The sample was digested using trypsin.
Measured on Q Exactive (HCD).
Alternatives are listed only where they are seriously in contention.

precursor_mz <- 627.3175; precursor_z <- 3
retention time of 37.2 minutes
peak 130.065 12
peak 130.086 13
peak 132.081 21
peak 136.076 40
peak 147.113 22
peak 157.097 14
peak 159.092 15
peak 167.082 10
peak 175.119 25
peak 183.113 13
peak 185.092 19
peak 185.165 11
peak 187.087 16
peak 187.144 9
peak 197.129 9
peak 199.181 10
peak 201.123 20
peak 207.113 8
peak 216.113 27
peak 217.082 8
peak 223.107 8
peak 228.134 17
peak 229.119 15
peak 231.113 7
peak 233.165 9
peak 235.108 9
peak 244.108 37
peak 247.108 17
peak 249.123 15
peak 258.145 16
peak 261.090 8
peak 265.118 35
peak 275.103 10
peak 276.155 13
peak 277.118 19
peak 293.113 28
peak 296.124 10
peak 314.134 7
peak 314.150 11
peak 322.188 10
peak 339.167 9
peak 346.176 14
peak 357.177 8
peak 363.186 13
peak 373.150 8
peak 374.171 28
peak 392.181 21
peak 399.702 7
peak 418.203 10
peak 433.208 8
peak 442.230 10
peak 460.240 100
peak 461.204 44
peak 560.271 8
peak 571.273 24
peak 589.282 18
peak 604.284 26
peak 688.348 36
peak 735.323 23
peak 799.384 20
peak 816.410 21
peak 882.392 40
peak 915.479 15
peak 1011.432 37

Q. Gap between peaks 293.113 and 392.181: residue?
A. Between the peaks lies a gap of 99.068, matching valine (V), for which the residue mass is 99.068.

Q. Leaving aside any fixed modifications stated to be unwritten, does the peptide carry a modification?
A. No modifications to list.

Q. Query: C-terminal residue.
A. Lysine (K)

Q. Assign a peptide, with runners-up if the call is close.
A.
1) EYVLPSFEVQVEPSEK (99%)

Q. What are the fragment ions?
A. y1-NH3 = 130.086 | imm. Y = 136.076 | y1 = 147.113 | internal PS-CO = 157.097 | internal PS-H2O = 167.082 | internal PS = 185.092 | internal EV-CO = 201.123 | internal SF-CO = 207.113 | internal SE = 217.082 | internal VQ = 228.134 | internal EV = 229.119 | internal SF = 235.108 | internal FE-CO = 249.123 | y2-H2O = 258.145 | a2 = 265.118 | b2-H2O = 275.103 | y2 = 276.155 | internal FE = 277.118 | b2 = 293.113 | internal EPS-H2O = 296.124 | internal EPS = 314.134 | internal EVQ-H2O = 339.167 | internal EVQ = 357.177 | y3 = 363.186 | b3-H2O = 374.171 | b3 = 392.181 | y7-H2O++ = 399.702 | y4-H2O = 442.230 | y4 = 460.240 | internal PSFE = 461.204 | internal PSFEV = 560.271 | y5-H2O = 571.273 | y5 = 589.282 | y6 = 688.348 | y7-NH3 = 799.384 | y7 = 816.410 | y8 = 915.479

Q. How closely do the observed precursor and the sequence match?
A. Error +3.0 ppm vs. calculated m/z 627.3156.

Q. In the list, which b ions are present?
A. b2 and b3.

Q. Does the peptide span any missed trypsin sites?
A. None.